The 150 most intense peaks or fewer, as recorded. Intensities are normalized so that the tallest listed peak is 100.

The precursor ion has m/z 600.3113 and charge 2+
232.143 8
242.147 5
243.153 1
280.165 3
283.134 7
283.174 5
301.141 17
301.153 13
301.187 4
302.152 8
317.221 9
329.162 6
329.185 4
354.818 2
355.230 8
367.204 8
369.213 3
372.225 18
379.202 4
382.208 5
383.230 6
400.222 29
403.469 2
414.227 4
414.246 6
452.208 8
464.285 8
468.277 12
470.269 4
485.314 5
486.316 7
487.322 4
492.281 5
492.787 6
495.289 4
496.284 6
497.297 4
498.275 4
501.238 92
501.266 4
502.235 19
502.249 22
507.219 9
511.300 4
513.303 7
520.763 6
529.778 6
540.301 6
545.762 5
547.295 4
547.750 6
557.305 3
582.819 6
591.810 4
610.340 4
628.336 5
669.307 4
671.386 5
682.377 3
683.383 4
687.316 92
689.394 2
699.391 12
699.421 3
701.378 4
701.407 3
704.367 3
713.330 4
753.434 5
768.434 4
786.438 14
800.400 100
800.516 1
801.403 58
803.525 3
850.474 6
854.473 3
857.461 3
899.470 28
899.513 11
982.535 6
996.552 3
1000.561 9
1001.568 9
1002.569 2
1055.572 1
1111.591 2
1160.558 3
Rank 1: AASAVLWPGDGR [probable, 85%]
Modifications: none
Mass error: -1.2 ppm
Intensity explained: 55%
Backbone bonds with an ion: 5 of 11
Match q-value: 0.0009
Protein: TonB dependent receptor (CCNA_03615, A0A0H3CDK2)
Residues: 665-676
Termini: one end was not made by the enzyme
Stretches of unproven order: A1-A4, P8-D10, G11-R12
Peak labels: 800.400 y7, 501.238 y5, 687.316 y6, 801.403 y7 isotope, 400.222 b5, 899.470 y8, 372.225 a5, 301.153 b4, 699.391 b7, 232.143 y2, 513.303 b6, 329.162 y3-H2O, 520.763 y10-NH3^2+, 671.386 a7, 382.208 b5-H2O, 669.307 y6-H2O, 495.289 b6-H2O, 591.810 prec-NH3^2+

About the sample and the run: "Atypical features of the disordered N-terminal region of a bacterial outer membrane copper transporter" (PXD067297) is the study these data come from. Sample source (organism): Caulobacter vibrioides NA1000. Experimental condition: strain: NA1000; medium: PYE. For digestion, trypsin was used. Note that the instrument was timsTOF Pro.